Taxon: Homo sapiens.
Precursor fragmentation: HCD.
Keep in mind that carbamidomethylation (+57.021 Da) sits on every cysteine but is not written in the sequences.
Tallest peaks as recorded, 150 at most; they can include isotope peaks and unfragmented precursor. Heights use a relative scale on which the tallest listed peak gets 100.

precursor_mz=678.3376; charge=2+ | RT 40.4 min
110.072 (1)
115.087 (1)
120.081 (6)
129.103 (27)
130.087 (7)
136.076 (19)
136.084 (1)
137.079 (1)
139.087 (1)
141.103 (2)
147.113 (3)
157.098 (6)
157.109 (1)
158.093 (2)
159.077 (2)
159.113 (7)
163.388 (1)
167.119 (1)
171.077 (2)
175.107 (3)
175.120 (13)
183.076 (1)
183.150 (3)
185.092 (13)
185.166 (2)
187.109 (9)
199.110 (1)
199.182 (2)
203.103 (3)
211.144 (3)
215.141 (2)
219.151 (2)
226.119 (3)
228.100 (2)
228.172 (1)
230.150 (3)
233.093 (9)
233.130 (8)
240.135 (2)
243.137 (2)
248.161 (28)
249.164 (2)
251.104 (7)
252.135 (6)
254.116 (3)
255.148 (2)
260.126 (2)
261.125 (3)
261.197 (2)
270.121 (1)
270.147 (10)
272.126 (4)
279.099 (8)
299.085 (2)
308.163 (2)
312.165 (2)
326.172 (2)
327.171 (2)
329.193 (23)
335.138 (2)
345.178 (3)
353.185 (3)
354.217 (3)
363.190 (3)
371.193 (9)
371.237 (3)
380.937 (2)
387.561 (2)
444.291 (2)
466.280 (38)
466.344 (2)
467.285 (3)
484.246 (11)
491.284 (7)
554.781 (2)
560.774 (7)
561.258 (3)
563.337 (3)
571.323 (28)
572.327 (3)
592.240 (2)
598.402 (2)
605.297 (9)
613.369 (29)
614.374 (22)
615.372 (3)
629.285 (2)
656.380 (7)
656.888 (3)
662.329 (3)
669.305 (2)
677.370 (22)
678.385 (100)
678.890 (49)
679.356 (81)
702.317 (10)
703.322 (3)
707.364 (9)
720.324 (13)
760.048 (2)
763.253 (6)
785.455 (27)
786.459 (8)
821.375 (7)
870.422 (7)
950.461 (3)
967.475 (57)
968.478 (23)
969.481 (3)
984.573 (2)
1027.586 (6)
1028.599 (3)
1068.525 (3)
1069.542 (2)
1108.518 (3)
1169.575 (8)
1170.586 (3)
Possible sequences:
- VSTTPYSEKDTK (prob. 99%)
Modifications: none | Elemental formula: C58H94N14O23 | Monoisotopic mass: 1354.6616 Da | Bond coverage: 9 of 11 | Protein: RuvB-like 2 (RUVBL2, Q9Y230) | Protein positions: 357-368 | Taxon: Homo sapiens | Precursor neutral mass: 1354.661 Da | Order not shown by the fragments: V1-S2, S7-E8
Identified fragments:
- y1, 147.113
- y2, 248.161
- y3, 363.190
- y4, 491.284
- y6, 707.364
- y7, 870.422
- y8, 967.475
- y8^2, 484.246
- y9, 1068.525
- y10, 1169.575
- b2, 187.109
- b10, 1108.518
- y1-H2O, 129.103
- y1-NH3, 130.087
- y2-H2O, 230.150
- y3-H2O, 345.178
- y8-NH3, 950.461
- b3-H2O, 270.147
- b4-H2O, 371.193
- a2, 159.113
- internal PYSEK, 605.297
- internal PYSEKD, 720.324
- imm. Y, 136.076
- imm. Y isotope, 137.079
- y2 isotope, 249.164
- y8 isotope, 968.478
- y8 2nd isotope, 969.481
- y10 isotope, 1170.586